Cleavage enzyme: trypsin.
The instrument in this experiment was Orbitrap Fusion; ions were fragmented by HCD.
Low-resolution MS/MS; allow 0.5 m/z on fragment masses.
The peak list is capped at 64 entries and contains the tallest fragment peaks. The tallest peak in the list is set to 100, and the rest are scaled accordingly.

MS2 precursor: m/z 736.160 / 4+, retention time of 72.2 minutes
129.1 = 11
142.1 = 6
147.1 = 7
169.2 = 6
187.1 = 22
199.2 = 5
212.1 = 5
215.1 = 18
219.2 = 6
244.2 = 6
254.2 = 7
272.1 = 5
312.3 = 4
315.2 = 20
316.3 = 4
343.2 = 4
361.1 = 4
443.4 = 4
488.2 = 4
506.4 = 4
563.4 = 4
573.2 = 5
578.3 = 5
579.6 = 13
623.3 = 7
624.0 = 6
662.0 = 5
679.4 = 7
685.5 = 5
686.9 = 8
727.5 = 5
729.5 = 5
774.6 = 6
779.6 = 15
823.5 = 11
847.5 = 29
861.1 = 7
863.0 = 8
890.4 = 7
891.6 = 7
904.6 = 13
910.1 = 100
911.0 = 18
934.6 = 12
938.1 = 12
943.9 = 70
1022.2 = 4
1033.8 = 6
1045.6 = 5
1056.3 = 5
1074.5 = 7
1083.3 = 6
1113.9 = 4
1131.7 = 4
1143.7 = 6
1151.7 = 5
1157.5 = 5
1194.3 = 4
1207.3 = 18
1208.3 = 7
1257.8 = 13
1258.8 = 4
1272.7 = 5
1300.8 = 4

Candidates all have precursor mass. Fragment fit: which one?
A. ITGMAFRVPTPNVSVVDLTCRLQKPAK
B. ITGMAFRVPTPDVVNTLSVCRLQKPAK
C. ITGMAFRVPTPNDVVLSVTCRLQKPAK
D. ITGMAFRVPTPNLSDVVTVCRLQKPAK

Final answer: A, ITGMAFRVPTPNVSVVDLTCRLQKPAK.

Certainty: very strong
What each peak is: {"y1-H2O": 129.1, "y1": 147.1, "a2": 187.1, "b2": 215.1, "a3": 244.2, "b3-H2O": 254.2, "b3": 272.1, "y3": 315.2, "y4": 443.4, "y10^2+": 579.6, "y14^2+": 779.6, "y7-NH3 or y22^3+": 823.5, "y23^3+": 847.5, "y25^3+": 910.1, "y17^2+": 934.6, "y26^3+": 943.9, "y19^2+": 1033.8, "b10": 1074.5, "y20^2+": 1083.3, "y11": 1272.7}